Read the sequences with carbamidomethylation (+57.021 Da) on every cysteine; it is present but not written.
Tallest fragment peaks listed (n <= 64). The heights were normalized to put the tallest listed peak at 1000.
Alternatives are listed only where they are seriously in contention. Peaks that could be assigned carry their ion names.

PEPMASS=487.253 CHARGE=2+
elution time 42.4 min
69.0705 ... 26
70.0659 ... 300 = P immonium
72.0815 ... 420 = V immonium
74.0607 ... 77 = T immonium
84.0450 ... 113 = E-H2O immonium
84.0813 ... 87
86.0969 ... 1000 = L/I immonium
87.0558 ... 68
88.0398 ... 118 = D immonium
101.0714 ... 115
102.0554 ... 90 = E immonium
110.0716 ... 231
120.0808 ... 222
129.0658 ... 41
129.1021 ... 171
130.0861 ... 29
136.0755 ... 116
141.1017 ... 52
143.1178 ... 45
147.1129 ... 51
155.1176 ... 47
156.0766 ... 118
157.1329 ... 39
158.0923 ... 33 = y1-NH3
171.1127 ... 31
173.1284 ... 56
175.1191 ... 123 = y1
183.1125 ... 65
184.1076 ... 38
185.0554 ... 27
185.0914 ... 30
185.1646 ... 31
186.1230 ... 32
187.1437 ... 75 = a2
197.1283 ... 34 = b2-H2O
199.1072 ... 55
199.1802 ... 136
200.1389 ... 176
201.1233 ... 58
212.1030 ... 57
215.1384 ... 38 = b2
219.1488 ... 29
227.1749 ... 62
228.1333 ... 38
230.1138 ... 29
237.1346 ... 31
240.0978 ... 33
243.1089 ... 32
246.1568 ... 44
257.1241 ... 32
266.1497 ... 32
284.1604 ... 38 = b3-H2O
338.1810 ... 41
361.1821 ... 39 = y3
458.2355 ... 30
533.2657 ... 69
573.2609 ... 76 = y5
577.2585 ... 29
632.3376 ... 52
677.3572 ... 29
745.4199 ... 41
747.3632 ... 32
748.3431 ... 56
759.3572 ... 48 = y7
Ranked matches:
1. LTSVPDEGR	0.85
PTMs: none | Elemental formula: C40H68N12O16 | Calculated monoisotopic mass: 972.4876 Da | Explained intensity: 47% | Bond coverage: 4 of 8 | Taxon: Danio rerio

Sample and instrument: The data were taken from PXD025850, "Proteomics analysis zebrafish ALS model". The analysed material came from Danio rerio. The sample: material: whole larvae; time: 6 days post fertilization. The proteins were cleaved with trypsin. The mass spectrometer used for acquisition was Q Exactive.